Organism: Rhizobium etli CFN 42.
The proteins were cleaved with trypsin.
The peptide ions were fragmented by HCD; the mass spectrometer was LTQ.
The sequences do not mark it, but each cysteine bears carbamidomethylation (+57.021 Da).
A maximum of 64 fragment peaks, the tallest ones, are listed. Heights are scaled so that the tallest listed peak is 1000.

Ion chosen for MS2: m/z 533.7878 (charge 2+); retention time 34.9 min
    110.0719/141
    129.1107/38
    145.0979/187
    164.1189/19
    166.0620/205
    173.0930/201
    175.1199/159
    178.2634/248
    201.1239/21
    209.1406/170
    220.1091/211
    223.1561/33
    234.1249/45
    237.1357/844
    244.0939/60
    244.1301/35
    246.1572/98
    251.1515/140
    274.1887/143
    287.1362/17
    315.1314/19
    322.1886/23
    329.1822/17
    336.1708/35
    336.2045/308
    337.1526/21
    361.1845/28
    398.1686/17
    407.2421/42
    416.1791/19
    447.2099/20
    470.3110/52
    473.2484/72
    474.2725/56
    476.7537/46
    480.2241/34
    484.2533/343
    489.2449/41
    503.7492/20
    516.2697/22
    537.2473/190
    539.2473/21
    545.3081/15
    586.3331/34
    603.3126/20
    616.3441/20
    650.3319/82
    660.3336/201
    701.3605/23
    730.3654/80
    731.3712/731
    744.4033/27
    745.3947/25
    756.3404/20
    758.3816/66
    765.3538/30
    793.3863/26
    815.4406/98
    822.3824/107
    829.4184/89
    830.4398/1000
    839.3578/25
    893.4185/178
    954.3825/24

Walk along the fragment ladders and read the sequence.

Precursor neutral mass is 1065.561 Da (m/z 533.7878, charge state 2+).

y ladder from the C-terminus, baseline water + proton = 19.018:
y1 175.1199: +156.1021 = R
y2 274.1887: +99.0688 = V
y4 474.2725: +200.0838 = tentatively A + E, order unknown
y5 603.3126: +129.0401 = E
y6 660.3336: +57.0210 = G
y7 731.3712: +71.0376 = A
y8 830.4398: +99.0686 = V
Taking the last y ion from MH+ leaves 236.13 = tentatively H + V, order unknown

The b-ion series, read from the N-terminus, with a start of 1.007 (one proton):
b2 237.1357: +236.1284 = tentatively H + V, order unknown
b3 336.2045: +99.0688 = V
b4 407.2421: +71.0376 = A
b(n) 793.3863: +386.1442 = a gap, not read here
From the last b ion to the whole peptide (MH+ - H2O): 255.17 = tentatively R + V, order unknown

These steps get as far as {236.1284}VAGE{200.0838}VR, leaving the gaps open.

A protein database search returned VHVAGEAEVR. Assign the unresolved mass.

VH weighs 236.127, for the gap of 236.1284.
AE weighs 200.080, for the gap of 200.0838.
The whole peptide comes to 1065.557 Da, against 1065.561 measured.

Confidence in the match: 0.99
Fragment ions: H immonium = 110.0719, y(1) = 175.1199, a(2) = 209.1406, b(2) = 237.1357, y(2) = 274.1887, b(3) = 336.2045, b(4) = 407.2421, y(4) = 474.2725, y(9)²⁺ = 484.2533, y(5) = 603.3126, y(6) = 660.3336, y(7) = 731.3712, b(8) = 793.3863, y(8) = 830.4398
Another precursor seems to contribute: TAAGDLGGTM(+15.99)R [z=2] - b(2) = 173.0930, b(3) = 244.1301, b(5) = 416.1791, y(4) = 480.2241, y(5) = 537.2473, y(6) = 650.3319, y(7) = 765.3538, y(8) = 822.3824, y(9) = 893.4185